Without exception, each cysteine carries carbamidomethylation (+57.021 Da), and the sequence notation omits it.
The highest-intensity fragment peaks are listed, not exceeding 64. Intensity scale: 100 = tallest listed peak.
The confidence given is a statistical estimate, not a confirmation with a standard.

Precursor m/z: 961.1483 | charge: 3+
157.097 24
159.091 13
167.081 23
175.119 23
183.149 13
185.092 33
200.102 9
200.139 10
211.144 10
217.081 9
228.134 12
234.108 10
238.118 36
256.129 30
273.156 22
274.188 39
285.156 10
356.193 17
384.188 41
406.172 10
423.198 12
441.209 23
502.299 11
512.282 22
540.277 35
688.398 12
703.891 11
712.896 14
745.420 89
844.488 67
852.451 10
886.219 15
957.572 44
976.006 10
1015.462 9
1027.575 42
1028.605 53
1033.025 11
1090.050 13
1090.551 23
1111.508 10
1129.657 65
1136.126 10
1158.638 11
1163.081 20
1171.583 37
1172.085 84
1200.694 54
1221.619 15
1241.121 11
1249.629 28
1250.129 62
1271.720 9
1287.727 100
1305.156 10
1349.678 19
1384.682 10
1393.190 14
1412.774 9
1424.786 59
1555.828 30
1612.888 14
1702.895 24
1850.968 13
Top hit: PSAQGVYNNTFFMHSATALVGSVVEVR
Confidence: 99%
Elemental formula: C128H197N35O39S; Calculated mass: 2880.4229 Da; Precursor error: +0.1 ppm; Intensity explained: 79%; Bonds covered: 22 of 26; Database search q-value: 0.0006; Taxon: Drosophila melanogaster; Precursor neutral mass: 2880.423 Da; Stretches of unproven order: P1-S2, T10-F11, S22-V23, V24-E25
Peak assignments: {"y1": 175.119, "y2": 274.188, "y4": 502.299, "y6": 688.398, "y7": 745.420, "y8": 844.488, "y9": 957.572, "y10": 1028.605, "y11": 1129.657, "y12": 1200.694, "y13": 1287.727, "y14": 1424.786, "y14^2": 712.896, "y15": 1555.828, "y16": 1702.895, "y18^2": 976.006, "y19^2": 1033.025, "y20^2": 1090.050, "y21^2": 1171.583, "y23^2": 1249.629, "b2": 185.092, "b3": 256.129, "b4": 384.188, "b5": 441.209, "b6": 540.277, "y14-H2O^2": 703.891, "y23-NH3^2": 1241.121, "b2-H2O": 167.081, "b3-H2O": 238.118, "b5-H2O": 423.198, "a2": 157.097, "a3": 228.134, "a4": 356.193, "a6": 512.282, "int AQ": 200.102, "int QGV": 285.156, "y20^2 iso1": 1090.551, "y21^2 iso1": 1172.085, "y23^2 iso1": 1250.129}

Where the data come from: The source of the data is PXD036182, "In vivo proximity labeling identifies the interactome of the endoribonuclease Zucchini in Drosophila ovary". The sample was prepared from Drosophila melanogaster. Sample details: material: ovary; genotype: transgenic Zucchini-TurboID; treatment: bait: Zucchini-TurboID; extract: streptavidin-enriched biotinylated peptides. Protease for the digest: trypsin. Peptides were fragmented with HCD and the spectra were recorded on Orbitrap Eclipse.